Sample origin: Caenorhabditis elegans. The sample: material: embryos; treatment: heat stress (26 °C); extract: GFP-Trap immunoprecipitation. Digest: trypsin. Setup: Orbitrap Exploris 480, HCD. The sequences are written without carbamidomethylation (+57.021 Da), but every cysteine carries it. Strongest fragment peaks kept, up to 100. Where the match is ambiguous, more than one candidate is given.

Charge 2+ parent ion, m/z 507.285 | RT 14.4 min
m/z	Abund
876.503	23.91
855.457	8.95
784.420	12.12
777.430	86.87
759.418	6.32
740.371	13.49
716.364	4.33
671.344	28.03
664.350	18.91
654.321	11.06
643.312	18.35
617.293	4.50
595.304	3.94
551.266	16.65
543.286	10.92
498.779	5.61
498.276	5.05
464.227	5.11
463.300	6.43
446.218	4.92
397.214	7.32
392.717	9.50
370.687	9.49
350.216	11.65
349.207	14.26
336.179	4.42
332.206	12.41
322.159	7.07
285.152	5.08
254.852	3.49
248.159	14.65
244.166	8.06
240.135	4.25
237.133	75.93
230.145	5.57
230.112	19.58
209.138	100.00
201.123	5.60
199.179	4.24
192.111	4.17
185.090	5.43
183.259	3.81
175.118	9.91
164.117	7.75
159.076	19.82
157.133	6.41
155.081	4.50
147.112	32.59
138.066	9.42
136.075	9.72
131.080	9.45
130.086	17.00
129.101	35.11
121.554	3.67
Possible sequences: {"HVILSDTTK": "99%"}
Intensity explained: 63%; Backbone bonds with an ion: 8 of 8; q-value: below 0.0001; Protein's organism: Caenorhabditis elegans; Order taken from the database: none
Peak identities: y1 = 147.112; y2 = 248.159; y3 = 349.207; y4 = 464.227; y5 = 551.266; y6 = 664.350; y7 = 777.430; y8 = 876.503; b2 = 237.133; b3 = 350.216; b4 = 463.300; y1-H2O = 129.101; y1-NH3 = 130.086; y2-H2O = 230.145; y4-H2O = 446.218; y7-H2O = 759.418; b3-H2O = 332.206; a2 = 209.138; precursor-H2O^2 = 498.276; int. LS = 201.123; precursor-H2O^2+i = 498.779